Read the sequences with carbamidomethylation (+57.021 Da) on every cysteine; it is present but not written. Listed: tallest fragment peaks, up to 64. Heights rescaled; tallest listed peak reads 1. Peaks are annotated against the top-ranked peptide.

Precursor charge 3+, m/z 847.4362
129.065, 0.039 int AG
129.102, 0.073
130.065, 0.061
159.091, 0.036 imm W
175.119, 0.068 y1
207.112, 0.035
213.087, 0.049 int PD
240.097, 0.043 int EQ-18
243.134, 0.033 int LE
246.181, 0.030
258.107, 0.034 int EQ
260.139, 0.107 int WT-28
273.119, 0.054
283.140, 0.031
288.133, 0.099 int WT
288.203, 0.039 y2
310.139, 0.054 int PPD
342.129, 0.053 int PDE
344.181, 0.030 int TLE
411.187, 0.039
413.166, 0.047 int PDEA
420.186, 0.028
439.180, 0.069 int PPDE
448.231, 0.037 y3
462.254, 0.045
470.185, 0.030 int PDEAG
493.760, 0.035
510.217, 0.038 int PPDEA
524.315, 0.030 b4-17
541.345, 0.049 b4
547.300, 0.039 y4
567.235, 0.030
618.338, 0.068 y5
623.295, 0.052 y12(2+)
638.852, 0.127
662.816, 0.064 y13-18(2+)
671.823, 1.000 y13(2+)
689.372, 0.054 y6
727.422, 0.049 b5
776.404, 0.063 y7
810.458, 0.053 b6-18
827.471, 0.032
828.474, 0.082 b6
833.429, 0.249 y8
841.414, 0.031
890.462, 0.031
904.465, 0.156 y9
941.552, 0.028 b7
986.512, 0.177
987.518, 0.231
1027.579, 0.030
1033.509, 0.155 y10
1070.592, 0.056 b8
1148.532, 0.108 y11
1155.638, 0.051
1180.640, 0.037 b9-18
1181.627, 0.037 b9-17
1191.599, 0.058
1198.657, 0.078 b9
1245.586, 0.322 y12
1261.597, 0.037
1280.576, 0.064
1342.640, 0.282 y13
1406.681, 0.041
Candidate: [Carbamyl]-KKQIWTLEQPPDEAGSAAVCLR (fairly confident, 95%); else KK[Carbamyl]QIWTLEQPPDEAGSAAVCLR (doubtful, 5%)
Elemental formula: C110H178N32O35S
Calculated monoisotopic mass: 2539.2853 Da
Mass error: +0.6 ppm
Matched intensity: 75%
Source protein: Fascin (FSCN1, Q16658)
Position in protein: 42-63
Protein's organism: Homo sapiens
Neutral mass: 2539.287 Da
Order not shown by the fragments: K1-I4

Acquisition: The biological source of the sample is Homo sapiens. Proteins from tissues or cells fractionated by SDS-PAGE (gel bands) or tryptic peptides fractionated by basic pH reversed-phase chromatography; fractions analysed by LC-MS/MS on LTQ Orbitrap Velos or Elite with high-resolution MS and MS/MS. Sample conditions: clinical group: histologically normal; time: fetal; material: testis; extract: basic reversed-phase peptide fractionation; method: basic reversed-phase fractionation, LTQ Orbitrap Elite; fraction: 05. Proteins were subjected to digestion with trypsin. Fragmented by HCD.